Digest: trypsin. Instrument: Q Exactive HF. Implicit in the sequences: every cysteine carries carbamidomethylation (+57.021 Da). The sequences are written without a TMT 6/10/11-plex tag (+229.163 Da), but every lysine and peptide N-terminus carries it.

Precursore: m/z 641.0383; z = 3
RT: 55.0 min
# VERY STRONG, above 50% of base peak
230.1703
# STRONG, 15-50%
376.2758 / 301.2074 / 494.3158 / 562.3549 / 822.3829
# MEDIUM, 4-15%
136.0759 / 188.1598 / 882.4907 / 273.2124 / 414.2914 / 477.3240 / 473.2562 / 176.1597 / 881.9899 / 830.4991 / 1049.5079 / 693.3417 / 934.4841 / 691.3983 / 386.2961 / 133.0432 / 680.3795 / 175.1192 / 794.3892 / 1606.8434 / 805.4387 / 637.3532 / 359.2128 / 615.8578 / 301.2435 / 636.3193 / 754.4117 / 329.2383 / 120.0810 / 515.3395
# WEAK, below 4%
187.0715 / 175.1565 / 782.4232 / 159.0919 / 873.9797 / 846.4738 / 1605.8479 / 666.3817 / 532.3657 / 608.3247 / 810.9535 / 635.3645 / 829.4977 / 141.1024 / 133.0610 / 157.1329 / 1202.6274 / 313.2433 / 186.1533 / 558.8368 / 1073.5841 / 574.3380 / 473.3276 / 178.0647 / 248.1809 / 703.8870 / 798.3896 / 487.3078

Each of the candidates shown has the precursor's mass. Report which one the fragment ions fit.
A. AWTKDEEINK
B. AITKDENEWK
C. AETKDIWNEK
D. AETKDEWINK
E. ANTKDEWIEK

Candidate B, AITKDENEWK. b and y ions matched to peaks: 3 for A, 16 for B, 5 for C, 3 for D and 3 for E.

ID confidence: very high, 99%
Annotated peaks:
- imm W, 159.0919
- intact tag, 230.1703
- a1, 273.2124
- b1, 301.2074
- y1, 376.2758
- a2, 386.2961
- b2, 414.2914
- b5++, 494.3158
- b3, 515.3395
- b6++, 558.8368
- y2, 562.3549
- int(TKD), 574.3380
- b7++, 615.8578
- precursor-NH3+++, 635.3645
- b8++, 680.3795
- y3, 691.3983
- y7++, 703.8870
- y8++, 754.4117
- y4, 805.4387
- y9++, 810.9535
- y5, 934.4841
- y6, 1049.5079
Looks chimeric with: ENYGELADCCTK, 3+, precursor 639.97. Ions: b2 473.2562, y2 477.3240, b3 636.3193, y3 637.3532, b4 693.3417, b5 822.3829